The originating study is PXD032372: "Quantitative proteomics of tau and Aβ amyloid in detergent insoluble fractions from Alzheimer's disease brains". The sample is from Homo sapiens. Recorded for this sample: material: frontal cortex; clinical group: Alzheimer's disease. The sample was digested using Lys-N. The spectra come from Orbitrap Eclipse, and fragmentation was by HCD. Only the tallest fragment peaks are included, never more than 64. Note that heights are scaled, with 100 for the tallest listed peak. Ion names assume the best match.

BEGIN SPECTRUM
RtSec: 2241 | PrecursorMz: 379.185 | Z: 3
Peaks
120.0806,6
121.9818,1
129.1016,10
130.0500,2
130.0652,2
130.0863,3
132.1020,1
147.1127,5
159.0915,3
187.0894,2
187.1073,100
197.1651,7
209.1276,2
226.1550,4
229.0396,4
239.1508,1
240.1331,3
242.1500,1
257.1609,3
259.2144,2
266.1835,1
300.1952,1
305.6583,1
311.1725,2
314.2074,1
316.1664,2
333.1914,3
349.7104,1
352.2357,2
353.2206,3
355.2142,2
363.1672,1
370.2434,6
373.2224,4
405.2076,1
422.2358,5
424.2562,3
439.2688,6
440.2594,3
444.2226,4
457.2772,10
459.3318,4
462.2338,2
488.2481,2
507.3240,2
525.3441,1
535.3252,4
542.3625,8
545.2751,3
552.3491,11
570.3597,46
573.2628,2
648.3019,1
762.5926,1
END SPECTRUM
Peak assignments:
147.1127: y1 +K
333.1914: y2 +W
462.2338: y3 +E
648.3019: y5 +GE
226.1550: b2 +KP
373.2224: b3 +F
488.2481: b4 +D
545.2751: b5 +G
129.1016: y1-H2O
130.0863: y1-NH3
316.1664: y2-NH3
444.2226: y3-H2O
573.2628: y4-H2O
209.1276: b2-NH3
355.2142: b3-H2O
120.0806: Imm-F
159.0915: Imm-W
Proposed peptide: KPFDGEEWK
Chance of being right: 0.99
Modifications: none | Formula: C53H74N12O16 | Theoretical neutral mass: 1134.5346 Da | Backbone bonds with an ion: 7 of 8